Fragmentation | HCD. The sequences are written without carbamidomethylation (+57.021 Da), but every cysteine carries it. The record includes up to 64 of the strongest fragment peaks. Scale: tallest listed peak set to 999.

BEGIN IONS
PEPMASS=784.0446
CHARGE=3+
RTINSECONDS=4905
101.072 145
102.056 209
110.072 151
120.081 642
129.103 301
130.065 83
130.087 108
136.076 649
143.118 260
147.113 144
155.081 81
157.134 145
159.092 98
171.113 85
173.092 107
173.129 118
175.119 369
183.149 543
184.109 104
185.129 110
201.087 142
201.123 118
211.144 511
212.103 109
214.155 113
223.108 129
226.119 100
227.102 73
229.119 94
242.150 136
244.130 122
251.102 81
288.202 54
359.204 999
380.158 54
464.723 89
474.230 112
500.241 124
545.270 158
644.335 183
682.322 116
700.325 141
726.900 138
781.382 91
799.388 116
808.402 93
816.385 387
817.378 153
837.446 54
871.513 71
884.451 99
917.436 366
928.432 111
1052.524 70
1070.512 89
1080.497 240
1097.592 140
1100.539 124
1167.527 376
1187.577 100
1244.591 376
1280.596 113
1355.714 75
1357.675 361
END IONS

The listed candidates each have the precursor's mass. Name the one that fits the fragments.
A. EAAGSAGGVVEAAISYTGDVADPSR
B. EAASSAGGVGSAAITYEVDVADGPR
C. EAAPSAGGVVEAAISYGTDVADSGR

EAAGSAGGVVEAAISYTGDVADPSR, choice A. Counting the matched b and y ions gives 14 for A, 3 for B and 2 for C.

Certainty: confident, 99%
Fragment assignments:
- a1, 102.056
- Imm-Y, 136.076
- internal-VA-28, 143.118
- internal-AI-28, 157.134
- internal-VA, 171.113
- a2, 173.092
- internal-IS-28, 173.129
- y1, 175.119
- internal-AI, 185.129
- b2, 201.087
- internal-IS, 201.123
- internal-SY-28, 223.108
- internal-VE, 229.119
- a3, 244.130
- internal-SY, 251.102
- y3, 359.204
- y4, 474.230
- y5, 545.270
- y6, 644.335
- b9-18, 682.322
- b9, 700.325
- b10-18, 781.382
- b10, 799.388
- y8, 816.385
- y9, 917.436
- b11, 928.432
- b13, 1070.512
- y10, 1080.497
- y11, 1167.527